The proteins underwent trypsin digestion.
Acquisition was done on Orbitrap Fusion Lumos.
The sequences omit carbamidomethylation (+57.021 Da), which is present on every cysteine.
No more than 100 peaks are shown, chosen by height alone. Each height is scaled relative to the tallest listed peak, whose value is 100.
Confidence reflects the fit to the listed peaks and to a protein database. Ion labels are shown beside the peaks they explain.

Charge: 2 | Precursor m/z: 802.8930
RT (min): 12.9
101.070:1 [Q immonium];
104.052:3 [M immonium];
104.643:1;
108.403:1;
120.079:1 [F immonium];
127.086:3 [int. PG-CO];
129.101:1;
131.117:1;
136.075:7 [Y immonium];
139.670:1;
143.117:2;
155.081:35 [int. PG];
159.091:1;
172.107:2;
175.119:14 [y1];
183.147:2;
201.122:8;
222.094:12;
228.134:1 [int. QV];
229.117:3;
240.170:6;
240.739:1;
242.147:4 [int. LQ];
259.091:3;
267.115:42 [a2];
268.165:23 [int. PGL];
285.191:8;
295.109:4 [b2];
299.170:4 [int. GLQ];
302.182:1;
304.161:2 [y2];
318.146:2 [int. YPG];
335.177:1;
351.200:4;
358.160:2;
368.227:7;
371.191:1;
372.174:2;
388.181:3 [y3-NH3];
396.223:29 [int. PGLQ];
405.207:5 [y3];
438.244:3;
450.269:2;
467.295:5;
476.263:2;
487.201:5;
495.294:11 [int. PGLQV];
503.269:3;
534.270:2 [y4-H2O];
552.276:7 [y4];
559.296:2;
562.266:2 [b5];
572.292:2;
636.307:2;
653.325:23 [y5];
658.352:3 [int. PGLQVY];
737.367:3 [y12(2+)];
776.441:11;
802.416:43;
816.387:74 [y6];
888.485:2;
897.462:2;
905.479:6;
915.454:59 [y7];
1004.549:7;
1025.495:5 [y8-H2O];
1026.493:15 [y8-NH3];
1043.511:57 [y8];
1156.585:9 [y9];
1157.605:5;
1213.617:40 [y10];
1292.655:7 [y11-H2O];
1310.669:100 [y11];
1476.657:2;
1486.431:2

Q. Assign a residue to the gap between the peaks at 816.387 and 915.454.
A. Gap 99.067: valine (V), residue mass 99.068.

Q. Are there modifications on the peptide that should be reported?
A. No, none.

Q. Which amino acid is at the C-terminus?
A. R, arginine.

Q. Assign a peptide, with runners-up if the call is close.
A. MYPGLQVYTFTER
How sure: 99%

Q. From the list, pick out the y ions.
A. y1, y2, y3, y4, y5, y6, y7, y8, y9, y10, y11 and y12.